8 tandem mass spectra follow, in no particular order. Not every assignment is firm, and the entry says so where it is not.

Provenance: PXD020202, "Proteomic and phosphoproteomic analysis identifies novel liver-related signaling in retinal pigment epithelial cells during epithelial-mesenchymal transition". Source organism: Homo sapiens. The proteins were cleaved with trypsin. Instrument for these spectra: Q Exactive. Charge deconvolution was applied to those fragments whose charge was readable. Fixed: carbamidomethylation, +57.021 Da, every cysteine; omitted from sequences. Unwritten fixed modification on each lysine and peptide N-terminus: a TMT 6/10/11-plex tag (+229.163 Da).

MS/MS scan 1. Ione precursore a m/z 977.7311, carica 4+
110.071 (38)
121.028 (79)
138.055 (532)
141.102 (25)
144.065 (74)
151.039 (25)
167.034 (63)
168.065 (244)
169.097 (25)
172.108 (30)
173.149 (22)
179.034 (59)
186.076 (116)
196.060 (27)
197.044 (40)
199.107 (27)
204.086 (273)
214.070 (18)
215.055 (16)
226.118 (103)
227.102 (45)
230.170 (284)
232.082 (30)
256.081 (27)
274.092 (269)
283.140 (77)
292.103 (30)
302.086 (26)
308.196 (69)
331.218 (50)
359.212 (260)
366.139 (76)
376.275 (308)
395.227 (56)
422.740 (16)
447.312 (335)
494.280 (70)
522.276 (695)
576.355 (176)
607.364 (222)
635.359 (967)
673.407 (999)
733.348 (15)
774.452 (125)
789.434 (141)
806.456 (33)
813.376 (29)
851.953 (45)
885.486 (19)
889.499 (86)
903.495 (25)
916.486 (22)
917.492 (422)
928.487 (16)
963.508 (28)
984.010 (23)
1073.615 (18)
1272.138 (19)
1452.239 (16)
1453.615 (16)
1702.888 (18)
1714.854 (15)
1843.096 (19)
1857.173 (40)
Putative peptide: EYIPGQPPLSQSSDSS(+79.97)PTRNSEPAGLETPEAK
Reliability: about even
Lower-ranked matches: EYIPGQPPLS(+79.97)QSSDSSPTRNSEPAGLETPEAK - less likely; EYIPGQPPLSQSS(+79.97)DSSPTRNSEPAGLETPEAK - less likely; EYIPGQPPLSQS(+79.97)SDSSPTRNSEPAGLETPEAK - less likely
Peak identities under the best match: [(141.102, "int. PA-CO"), (169.097, "int. PA"), (199.107, "int. PT"), (226.118, "int. QP"), (227.102, "int. EP"), (230.170, "tag ion"), (283.140, "int. PGQ"), (308.196, "int. PPL"), (331.218, "a1"), (359.212, "b1"), (376.275, "y1"), (395.227, "int. PPLS"), (447.312, "y2"), (494.280, "a2"), (522.276, "b2"), (576.355, "y3"), (607.364, "a3"), (635.359, "b3"), (673.407, "y4"), (774.452, "y5"), (789.434, "b5"), (885.486, "y6-H2O"), (889.499, "a6"), (903.495, "y6"), (917.492, "b6"), (963.508, "y16^2")]

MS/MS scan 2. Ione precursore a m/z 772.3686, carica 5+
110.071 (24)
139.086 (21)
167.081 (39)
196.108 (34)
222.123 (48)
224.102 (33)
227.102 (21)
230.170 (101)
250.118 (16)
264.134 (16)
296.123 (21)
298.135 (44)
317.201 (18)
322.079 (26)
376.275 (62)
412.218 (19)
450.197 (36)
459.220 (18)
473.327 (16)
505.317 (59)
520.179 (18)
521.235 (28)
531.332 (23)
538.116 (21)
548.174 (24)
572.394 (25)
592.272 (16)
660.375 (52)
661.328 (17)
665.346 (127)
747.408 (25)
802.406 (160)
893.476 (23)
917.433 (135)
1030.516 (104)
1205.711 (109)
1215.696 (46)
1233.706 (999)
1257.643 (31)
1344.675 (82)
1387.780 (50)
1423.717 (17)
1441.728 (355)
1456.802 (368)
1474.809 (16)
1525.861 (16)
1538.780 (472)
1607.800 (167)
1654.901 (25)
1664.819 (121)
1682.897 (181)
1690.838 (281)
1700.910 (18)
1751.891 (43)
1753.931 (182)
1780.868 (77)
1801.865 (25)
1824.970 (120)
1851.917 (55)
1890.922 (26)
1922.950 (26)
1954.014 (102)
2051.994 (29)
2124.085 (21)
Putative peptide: STLESEKPGS(+79.97)PEAAETS(+79.97)PPSNIIDHCEK
Reliability: highly likely
Peak identities: [(110.071, "imm H"), (227.102, "int. PE"), (230.170, "tag ion"), (317.201, "b1"), (322.079, "int. PGS(+79.97)"), (376.275, "y1"), (412.218, "int. PSNI"), (459.220, "y5^2"), (505.317, "y2"), (531.332, "b3"), (548.174, "int. PGS(+79.97)PE"), (660.375, "b4"), (665.346, "y3"), (747.408, "b5"), (802.406, "y4"), (917.433, "y5"), (1030.516, "y6"), (1205.711, "a7"), (1215.696, "b7-H2O"), (1233.706, "b7"), (1257.643, "y8"), (1344.675, "y9"), (1387.780, "b9"), (1423.717, "y10-H2O"), (1441.728, "y10"), (1456.802, "b10-H3PO4"), (1538.780, "y11"), (1607.800, "y12-H3PO4"), (1682.897, "b12-H3PO4"), (1753.931, "b13-H3PO4"), (1780.868, "b12"), (1824.970, "b14-H3PO4"), (1851.917, "b13"), (1922.950, "b14"), (1954.014, "b15-H3PO4"), (2051.994, "b15")]

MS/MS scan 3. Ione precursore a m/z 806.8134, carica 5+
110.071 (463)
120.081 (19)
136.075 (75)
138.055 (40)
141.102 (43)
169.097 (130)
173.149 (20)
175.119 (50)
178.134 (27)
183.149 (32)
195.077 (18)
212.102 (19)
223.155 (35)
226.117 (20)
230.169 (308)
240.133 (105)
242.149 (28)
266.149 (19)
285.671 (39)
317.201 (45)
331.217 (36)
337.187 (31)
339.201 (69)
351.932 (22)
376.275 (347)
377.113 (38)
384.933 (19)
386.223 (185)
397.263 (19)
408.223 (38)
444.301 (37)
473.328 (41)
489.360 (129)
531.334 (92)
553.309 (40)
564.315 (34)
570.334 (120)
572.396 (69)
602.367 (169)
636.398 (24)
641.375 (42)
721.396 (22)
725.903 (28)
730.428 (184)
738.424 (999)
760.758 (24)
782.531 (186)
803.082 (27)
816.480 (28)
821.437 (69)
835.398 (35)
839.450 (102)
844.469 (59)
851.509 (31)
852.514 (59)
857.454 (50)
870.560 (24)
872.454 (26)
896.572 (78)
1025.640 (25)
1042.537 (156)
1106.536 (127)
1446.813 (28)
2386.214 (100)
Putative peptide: SS(+79.97)PQLDPLRKS(+79.97)PTMEQAVQTASAHLPAPAAVGR
Reliability: less likely
Lower-ranked matches: SSPQLDPLRKS(+79.97)PTMEQAVQTAS(+79.97)AHLPAPAAVGR - less likely; SS(+79.97)PQLDPLRKSPTMEQAVQTAS(+79.97)AHLPAPAAVGR - less likely; SSPQLDPLRKS(+79.97)PTMEQAVQT(+79.97)ASAHLPAPAAVGR - less likely
Peak identities under the best match: [(110.071, "imm H"), (175.119, "y1"), (230.169, "tag ion"), (240.133, "int. APA"), (242.149, "int. AAV"), (266.149, "int. PAP"), (285.671, "y6^2"), (317.201, "b1"), (337.187, "int. PAPA"), (339.201, "int. PQL"), (386.223, "b2-H3PO4"), (408.223, "int. PAPAA"), (553.309, "y6-NH3"), (570.334, "y6"), (641.375, "y7"), (721.396, "y8-NH3"), (738.424, "y8"), (839.450, "b6-H3PO4"), (851.509, "y9")]

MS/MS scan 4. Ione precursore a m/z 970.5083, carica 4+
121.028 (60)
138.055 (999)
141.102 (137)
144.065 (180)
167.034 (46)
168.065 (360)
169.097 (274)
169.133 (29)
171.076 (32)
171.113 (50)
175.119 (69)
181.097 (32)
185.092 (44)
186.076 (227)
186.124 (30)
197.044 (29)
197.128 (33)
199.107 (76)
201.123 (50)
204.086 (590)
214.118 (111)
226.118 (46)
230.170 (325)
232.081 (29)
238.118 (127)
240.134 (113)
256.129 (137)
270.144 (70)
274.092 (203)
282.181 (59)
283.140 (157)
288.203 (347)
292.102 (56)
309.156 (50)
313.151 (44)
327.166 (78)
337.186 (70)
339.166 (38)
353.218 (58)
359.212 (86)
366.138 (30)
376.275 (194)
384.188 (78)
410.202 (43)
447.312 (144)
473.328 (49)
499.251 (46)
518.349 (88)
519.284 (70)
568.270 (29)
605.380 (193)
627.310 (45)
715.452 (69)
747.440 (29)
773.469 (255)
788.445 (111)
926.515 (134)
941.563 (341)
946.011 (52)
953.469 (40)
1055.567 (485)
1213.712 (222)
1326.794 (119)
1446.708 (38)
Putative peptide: EVSSRPST(+79.97)PGLSVVSGISATSEDIPNKIEDLR
Reliability: less likely
Lower-ranked matches: EVSSRPS(+79.97)TPGLSVVSGISATSEDIPNKIEDLR - less likely; EVSSRPSTPGLS(+79.97)VVSGISATSEDIPNKIEDLR - less likely
Peak identities under the best match: [(175.119, "y1"), (230.170, "tag ion"), (288.203, "y2"), (359.212, "b1"), (568.270, "b8-H2O^2"), (788.445, "b5"), (946.011, "p-H3PO4^4"), (1055.567, "b8-H3PO4"), (1213.712, "y8"), (1326.794, "y9")]

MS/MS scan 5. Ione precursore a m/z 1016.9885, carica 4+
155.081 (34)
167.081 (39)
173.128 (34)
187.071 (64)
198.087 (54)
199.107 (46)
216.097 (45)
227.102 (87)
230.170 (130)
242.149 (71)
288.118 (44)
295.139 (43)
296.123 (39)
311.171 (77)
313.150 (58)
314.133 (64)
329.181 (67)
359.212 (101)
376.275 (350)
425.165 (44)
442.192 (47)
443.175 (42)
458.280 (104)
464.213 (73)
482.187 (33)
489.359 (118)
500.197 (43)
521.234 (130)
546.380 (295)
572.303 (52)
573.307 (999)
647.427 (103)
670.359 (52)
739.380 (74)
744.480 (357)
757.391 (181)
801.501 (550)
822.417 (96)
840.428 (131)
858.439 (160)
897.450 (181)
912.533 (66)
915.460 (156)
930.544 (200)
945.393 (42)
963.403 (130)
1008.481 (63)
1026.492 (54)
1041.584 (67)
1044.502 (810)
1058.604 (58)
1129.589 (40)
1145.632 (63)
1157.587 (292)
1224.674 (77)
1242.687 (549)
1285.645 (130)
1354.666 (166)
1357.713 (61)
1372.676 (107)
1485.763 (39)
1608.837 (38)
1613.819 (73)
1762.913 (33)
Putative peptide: EVDPSTGELQSLQMPES(+79.97)EGPSSLDPSQEGPTGLK
Reliability: less likely
Lower-ranked matches: EVDPSTGELQSLQMPESEGPS(+79.97)SLDPSQEGPTGLK - less likely; EVDPSTGELQSLQMPESEGPSS(+79.97)LDPSQEGPTGLK - less likely
Peak identities under the best match: [(155.081, "int. GP"), (187.071, "int. GE"), (198.087, "int. QS-H2O"), (199.107, "int. PT"), (216.097, "int. QS"), (227.102, "int. PE"), (230.170, "tag ion"), (242.149, "int. LQ"), (288.118, "int. TGE"), (295.139, "int. PSQ-H2O"), (311.171, "int. LQS-H2O"), (313.150, "int. PSQ"), (329.181, "int. LQS"), (359.212, "b1"), (376.275, "y1"), (442.192, "int. PSQE"), (458.280, "b2"), (489.359, "y2"), (546.380, "y3"), (573.307, "b3"), (647.427, "y4"), (670.359, "b4"), (739.380, "b5-H2O"), (744.480, "y5"), (757.391, "b5"), (801.501, "y6"), (840.428, "b6-H2O"), (858.439, "b6"), (897.450, "b7-H2O"), (912.533, "y7-H2O"), (915.460, "b7"), (930.544, "y7"), (1026.492, "b8-H2O"), (1041.584, "y8-NH3"), (1044.502, "b8"), (1058.604, "y8"), (1129.589, "a9"), (1145.632, "y9"), (1157.587, "b9"), (1224.674, "y10-H2O"), (1242.687, "y10"), (1285.645, "b10"), (1354.666, "b11-H2O"), (1357.713, "y11"), (1372.676, "b11"), (1485.763, "b12"), (1613.819, "b13")]

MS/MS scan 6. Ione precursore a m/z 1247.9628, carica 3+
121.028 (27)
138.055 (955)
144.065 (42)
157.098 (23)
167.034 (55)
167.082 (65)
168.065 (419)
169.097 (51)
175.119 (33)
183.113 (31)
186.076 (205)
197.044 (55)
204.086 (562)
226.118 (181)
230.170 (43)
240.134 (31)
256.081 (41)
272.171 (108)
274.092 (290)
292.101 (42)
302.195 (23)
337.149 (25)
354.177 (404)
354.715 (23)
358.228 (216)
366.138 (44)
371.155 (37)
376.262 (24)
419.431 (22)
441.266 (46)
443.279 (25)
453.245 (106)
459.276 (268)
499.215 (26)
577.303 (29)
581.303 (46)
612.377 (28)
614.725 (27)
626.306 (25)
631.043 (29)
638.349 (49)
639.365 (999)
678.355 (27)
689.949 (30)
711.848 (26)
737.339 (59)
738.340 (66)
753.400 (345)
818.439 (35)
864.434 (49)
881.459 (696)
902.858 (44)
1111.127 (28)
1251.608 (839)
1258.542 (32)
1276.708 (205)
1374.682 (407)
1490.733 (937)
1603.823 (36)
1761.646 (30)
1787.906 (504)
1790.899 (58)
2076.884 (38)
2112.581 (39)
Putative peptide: QTPT(+79.97)PPTTQLPQQVQPSLPAAPSADQPQQQPR
Reliability: highly likely
Peak identities: [(169.097, "int. PA"), (175.119, "y1"), (226.118, "int. PQ"), (230.170, "tag ion"), (240.134, "int. PAA"), (272.171, "y2"), (354.177, "int. PQQ"), (358.228, "b1"), (371.155, "int. PSAD"), (441.266, "b2-H2O"), (453.245, "int. PQQV"), (459.276, "b2"), (499.215, "int. PSADQ"), (581.303, "int. PQQVQ"), (626.306, "y11^2"), (638.349, "int. PPTTQL"), (639.365, "b4-H3PO4"), (678.355, "int. PQQVQP"), (737.339, "b4"), (753.400, "y6"), (864.434, "y7-NH3"), (881.459, "y7"), (1251.608, "y11"), (1276.708, "b10-H3PO4"), (1374.682, "b10"), (1490.733, "y14"), (1603.823, "y15"), (1787.906, "y17")]

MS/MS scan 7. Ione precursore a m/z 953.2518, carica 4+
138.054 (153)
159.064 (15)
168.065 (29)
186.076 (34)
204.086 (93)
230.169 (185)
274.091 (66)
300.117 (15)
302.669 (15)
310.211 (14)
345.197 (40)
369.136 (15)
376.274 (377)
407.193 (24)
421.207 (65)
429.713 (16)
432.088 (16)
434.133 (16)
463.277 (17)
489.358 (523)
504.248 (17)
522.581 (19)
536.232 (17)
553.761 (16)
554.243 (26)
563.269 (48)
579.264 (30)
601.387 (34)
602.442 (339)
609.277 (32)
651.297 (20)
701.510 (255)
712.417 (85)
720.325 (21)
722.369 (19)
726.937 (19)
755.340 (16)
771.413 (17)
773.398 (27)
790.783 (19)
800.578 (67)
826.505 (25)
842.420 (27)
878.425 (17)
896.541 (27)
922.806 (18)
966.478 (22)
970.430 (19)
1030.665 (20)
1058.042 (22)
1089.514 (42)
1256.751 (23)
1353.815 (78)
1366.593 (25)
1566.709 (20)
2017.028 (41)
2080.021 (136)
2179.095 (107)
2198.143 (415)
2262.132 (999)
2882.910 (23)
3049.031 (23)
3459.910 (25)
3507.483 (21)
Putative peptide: DMSPLSETEM(+15.99)ALGKDVT(+79.97)PPPETEVVLIK
Reliability: almost certain
Peak identities: [(230.169, "tag ion"), (345.197, "b1"), (376.274, "y1"), (421.207, "int. PPPE"), (489.358, "y2"), (554.243, "int. PPETE"), (563.269, "b3"), (602.442, "y3"), (651.297, "int. PPPETE"), (701.510, "y4"), (773.398, "b5"), (800.578, "y5"), (842.420, "b6-H2O"), (1030.665, "y7"), (1256.751, "y9"), (1353.815, "y10"), (1366.593, "b10"), (2080.021, "b15"), (2179.095, "b16"), (2262.132, "b17-H3PO4")]

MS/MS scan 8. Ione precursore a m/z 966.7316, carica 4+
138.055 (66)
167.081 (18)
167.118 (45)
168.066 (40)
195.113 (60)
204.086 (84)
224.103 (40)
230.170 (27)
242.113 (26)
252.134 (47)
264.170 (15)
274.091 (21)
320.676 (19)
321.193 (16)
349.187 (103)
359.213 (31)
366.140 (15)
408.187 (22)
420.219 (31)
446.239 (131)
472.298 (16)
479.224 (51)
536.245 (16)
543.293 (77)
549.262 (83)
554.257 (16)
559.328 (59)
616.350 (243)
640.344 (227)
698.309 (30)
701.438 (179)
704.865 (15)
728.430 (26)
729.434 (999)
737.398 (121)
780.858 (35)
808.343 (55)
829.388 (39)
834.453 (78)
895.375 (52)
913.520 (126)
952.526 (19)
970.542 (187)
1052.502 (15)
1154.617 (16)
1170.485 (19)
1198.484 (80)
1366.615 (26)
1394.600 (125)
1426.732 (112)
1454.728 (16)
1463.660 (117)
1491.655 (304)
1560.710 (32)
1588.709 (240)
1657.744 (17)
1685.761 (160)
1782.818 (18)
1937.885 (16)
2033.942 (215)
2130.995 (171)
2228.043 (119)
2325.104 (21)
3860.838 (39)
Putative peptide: TAVIDHHNY(+79.97)DIS(+79.97)DLGQHTLIVADTENLLK
Reliability: less likely
Lower-ranked matches: TAVIDHHNY(+79.97)DISDLGQHT(+79.97)LIVADTENLLK - less likely; ELETLRFGAINCREYEPDHNLESNFITNPR - less likely
Peak identities under the best match: [(230.170, "tag ion"), (616.350, "y9^2"), (701.438, "a5"), (729.434, "b5"), (829.388, "b12-H3PO4^2"), (1366.615, "b21^2"), (1588.709, "b11"), (1657.744, "b12-H3PO4")]